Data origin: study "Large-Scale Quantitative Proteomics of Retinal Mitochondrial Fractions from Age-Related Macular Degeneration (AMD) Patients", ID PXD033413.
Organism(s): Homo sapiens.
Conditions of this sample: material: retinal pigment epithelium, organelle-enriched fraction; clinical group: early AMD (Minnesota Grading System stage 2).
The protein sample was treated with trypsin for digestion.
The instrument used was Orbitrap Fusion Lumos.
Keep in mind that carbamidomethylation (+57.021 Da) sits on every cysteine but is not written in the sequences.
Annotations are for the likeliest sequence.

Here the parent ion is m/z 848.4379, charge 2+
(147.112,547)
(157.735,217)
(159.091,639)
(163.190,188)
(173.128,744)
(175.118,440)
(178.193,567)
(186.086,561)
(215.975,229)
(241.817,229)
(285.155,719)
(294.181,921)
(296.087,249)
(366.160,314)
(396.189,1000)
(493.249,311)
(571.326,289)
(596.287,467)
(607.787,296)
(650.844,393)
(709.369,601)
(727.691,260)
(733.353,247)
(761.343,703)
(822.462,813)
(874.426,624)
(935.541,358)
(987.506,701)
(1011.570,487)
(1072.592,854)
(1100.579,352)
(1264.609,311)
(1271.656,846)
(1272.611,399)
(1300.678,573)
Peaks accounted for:
y1 +K 147.112
y2 +F 294.181
y5 +GNM 596.287
y6 +I 709.369
y7 +I 822.462
y8 +I 935.541
y9 +H 1072.592
y11 +PM 1300.678
y11++ 650.844
b4 396.189
b5 +P 493.249
b7 +MH 761.343
b8 +I 874.426
b9 +I 987.506
b10 +I 1100.579
b12 +GN 1271.656
internal GQ 186.086
internal VGQ 285.155
internal PMH 366.160
Best match: [-17.0265]-QVGQPMHIIIGNMFK, high
Modified residues: cyclisation to pyroglutamate on the N-terminus | Molecular formula: C77H122N20O19S2 | Precursor error: -1.4 ppm | Explained intensity: 67% | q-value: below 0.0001 | Organism: Homo sapiens | Order not shown by the fragments: Q1-Q4, G11-N12